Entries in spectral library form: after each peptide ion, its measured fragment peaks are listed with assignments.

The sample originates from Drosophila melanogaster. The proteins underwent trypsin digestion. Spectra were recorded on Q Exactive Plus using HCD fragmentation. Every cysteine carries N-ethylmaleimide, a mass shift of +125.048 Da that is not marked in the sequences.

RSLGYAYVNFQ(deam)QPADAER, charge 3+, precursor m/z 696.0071
147.1129 : 0.157
173.1286 : 0.065 [int. SL-28]
175.1191 : 0.094 [y1]
186.1239 : 0.088 [int. VN-28]
201.1235 : 0.064 [int. SL]
214.1189 : 0.068 [int. VN]
221.1287 : 0.076
234.1237 : 0.065 [int. NF-28]
240.0979 : 0.087
246.1814 : 0.091
258.1086 : 0.060 [int. Q(deam)Q]
262.1188 : 0.055 [int. NF]
283.1432 : 0.077
301.1508 : 0.098
329.6616 : 0.172 [y6^2+]
375.1987 : 0.127 [y3]
406.2090 : 0.058 [b7^2+]
414.2344 : 0.060
490.2263 : 0.062 [y4]
506.3343 : 0.118
509.2390 : 0.106
561.2631 : 0.084 [y5]
577.3096 : 0.088 [b5]
586.2991 : 0.139 [b10^2+]
602.3756 : 0.156
602.8436 : 0.102
603.3485 : 0.108
621.3605 : 0.059
622.3578 : 0.066
637.2978 : 0.080
641.3646 : 0.061
648.3469 : 0.313 [b6]
658.3162 : 1.000 [y6]
677.3776 : 0.056
686.3817 : 0.099
686.9010 : 0.120
749.4580 : 0.081
765.3580 : 0.093
769.3497 : 0.090 [y7-17]
782.3129 : 0.072
783.4148 : 0.057 [a7]
786.3750 : 0.154 [y7]
787.3602 : 0.189
811.4103 : 0.501 [b7]
882.4816 : 0.103 [a8]
884.4859 : 0.072
894.3961 : 0.138
910.4788 : 0.254 [b8]
915.4169 : 0.240 [y8]
938.4492 : 0.092
945.3779 : 0.158
976.5834 : 0.108
1024.5214 : 0.362 [b9]
1062.4882 : 0.123 [y9]
1089.6675 : 0.069
1092.4464 : 0.179
1141.5162 : 0.078
1144.6351 : 0.095
1171.5912 : 0.082 [b10]
1176.5276 : 0.143 [y10]
1204.6914 : 0.093
1243.7061 : 0.099
1300.6345 : 0.072 [b11]
1428.6913 : 0.064 [b12]
Match probability: 90%
Close rivals: RSLGYAYVNFQQ(deam)PADAER - 10%

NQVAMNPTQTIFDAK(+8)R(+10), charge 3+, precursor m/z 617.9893
129.0662 : 0.078
129.1025 : 0.086
132.0770 : 0.475
136.0759 : 0.161
137.1167 : 0.081
147.1130 : 0.074
171.1129 : 0.140 [int. VA]
184.0719 : 0.081
185.1275 : 0.156 [y1]
186.1239 : 0.257
197.1285 : 0.070 [int. TI-18]
203.0852 : 0.065 [int. AM]
209.0559 : 0.168
214.1186 : 0.098
215.1392 : 0.113 [int. TI]
226.0824 : 0.472 [b2-17]
242.1500 : 0.225
243.1090 : 1.000 [b2]
246.0907 : 0.109 [int. MN]
249.1600 : 0.063
252.1343 : 0.085
266.1136 : 0.059
270.1449 : 0.082
280.1291 : 0.079
283.1406 : 0.064
308.1242 : 0.068
309.1557 : 0.082 [int. PTQ-18]
317.1278 : 0.095 [int. AMN]
325.1507 : 0.111 [b3-17]
327.1663 : 0.082 [int. PTQ]
342.1774 : 0.376 [b3]
385.1716 : 0.180
392.2736 : 0.168 [y3]
413.2144 : 0.108 [b4]
416.1971 : 0.075 [int. VAMN]
507.3011 : 0.090 [y4]
588.8282 : 0.112 [y10-18^2+]
591.3245 : 0.153
596.8309 : 0.061
597.3382 : 0.137
597.8342 : 0.780 [y10^2+]
645.8497 : 0.100 [y11-18^2+]
646.3444 : 0.130 [y11-17^2+]
654.3691 : 0.452 [y5]
654.8554 : 0.395 [y11^2+]
658.2965 : 0.072 [b6]
668.3838 : 0.160
711.3738 : 0.065 [y12-18^2+]
720.3759 : 0.223 [y12^2+]
739.4205 : 0.177
746.8879 : 0.061 [y13-18^2+]
747.3856 : 0.091 [y13-17^2+]
755.3942 : 0.059
755.8940 : 0.564 [y13^2+]
767.4534 : 0.203 [y6]
805.4288 : 0.422 [y14^2+]
852.5043 : 0.102
868.5013 : 0.404 [y7]
967.5302 : 0.296
979.5363 : 0.061 [y8-17]
996.5599 : 0.271 [y8]
1020.5593 : 0.220
1097.6075 : 0.096 [y9]
1194.6600 : 0.490 [y10]
Match probability: 99%